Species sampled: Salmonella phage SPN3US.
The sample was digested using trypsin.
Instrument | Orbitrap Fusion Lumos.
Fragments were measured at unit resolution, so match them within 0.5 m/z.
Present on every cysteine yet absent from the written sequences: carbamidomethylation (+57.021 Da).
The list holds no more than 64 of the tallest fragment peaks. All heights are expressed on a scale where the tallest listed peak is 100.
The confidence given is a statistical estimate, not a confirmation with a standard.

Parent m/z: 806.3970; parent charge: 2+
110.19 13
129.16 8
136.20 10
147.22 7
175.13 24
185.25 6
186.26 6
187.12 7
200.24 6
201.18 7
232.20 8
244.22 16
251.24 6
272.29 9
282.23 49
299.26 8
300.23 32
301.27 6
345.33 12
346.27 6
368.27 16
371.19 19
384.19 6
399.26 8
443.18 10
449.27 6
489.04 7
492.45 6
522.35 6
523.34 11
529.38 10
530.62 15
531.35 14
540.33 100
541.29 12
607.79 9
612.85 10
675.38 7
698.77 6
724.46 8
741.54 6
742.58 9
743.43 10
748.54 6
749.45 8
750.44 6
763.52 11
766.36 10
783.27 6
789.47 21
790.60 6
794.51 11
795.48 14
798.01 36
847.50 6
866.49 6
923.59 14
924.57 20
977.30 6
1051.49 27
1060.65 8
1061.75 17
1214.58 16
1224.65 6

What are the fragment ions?
110.19 = Imm-H, 136.20 = Imm-Y, 175.13 = y1, 232.20 = y2, 300.23 = b3-H2O, 345.33 = y3, 371.19 = b4-H2O, 529.38 = y5, 794.51 = y8, 923.59 = y9, 1060.65 = y10

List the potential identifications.
1) ESTAYHEAGHAIIGR - 0.99

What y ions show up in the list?
y1, y2, y3, y5, y8, y9 and y10.

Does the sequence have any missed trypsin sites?
Missed sites: 0.

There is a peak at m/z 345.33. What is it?
m/z 345.33 corresponds to y3, i.e. the last 3 residues (IGR), charge 1+.